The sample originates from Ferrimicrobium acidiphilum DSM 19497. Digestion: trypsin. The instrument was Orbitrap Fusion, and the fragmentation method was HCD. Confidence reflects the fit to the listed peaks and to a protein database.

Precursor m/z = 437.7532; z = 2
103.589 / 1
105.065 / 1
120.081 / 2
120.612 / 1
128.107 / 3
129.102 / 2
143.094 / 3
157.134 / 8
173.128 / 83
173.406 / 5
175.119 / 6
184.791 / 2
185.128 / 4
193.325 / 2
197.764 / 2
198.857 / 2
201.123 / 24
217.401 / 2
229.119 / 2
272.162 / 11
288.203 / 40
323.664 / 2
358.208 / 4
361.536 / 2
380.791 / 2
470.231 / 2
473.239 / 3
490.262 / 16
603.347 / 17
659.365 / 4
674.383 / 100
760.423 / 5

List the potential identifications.
SIALSDLR
Estimated probability: 99%

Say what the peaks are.
IA-CO internal: 157.134
a2: 173.128
y1: 175.119
IA internal: 185.128
b2: 201.123
DL internal: 229.119
b3: 272.162
y2: 288.203
y4-NH3: 473.239
y4: 490.262
y5: 603.347
y6: 674.383

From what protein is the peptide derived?
NADH-quinone oxidoreductase subunit N (nuoN, A0A0D8FXH9), residues 374 to 381.